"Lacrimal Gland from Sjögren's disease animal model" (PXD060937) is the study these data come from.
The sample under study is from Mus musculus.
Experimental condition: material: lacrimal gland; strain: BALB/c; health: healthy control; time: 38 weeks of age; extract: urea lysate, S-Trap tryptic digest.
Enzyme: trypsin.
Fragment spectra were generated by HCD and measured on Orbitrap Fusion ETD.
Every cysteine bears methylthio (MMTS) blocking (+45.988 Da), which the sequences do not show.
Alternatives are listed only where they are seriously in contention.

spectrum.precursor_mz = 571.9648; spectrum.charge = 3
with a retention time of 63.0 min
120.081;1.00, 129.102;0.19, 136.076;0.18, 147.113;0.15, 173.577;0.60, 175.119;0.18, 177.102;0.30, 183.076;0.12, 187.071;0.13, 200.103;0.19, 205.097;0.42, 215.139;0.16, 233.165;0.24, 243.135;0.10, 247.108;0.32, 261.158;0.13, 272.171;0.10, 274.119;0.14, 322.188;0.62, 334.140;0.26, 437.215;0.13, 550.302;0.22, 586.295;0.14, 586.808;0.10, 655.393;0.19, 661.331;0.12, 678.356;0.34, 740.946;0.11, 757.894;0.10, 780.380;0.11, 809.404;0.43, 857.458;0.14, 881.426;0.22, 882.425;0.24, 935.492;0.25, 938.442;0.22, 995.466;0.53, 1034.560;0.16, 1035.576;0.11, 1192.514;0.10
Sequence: AQLETHVSQLMESLK 90%
Modifications: none; Explained intensity: 12%; Backbone bonds with an ion: 4 of 14; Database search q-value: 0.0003; Protein match: Golgin subfamily A member 2 (Golga2, Q921M4); Residues: 373-387; Organism: Mus musculus; Stretches of unproven order: A1-Q2, L3-H6, S8-L14
Matched peaks: 129.102: y1-H2O; 147.113: y1; 183.076: b2-NH3; 200.103: b2; 757.894: y13++; 935.492: y8; 1034.560: y9
Another precursor seems to contribute: FGEMQLDFR [z=2] - 175.119: y1; 205.097: b2; 322.188: y2; 334.140: b3; 437.215: y3; 550.302: y4; 678.356: y5; 809.404: y6; 938.442: y7; 995.466: y8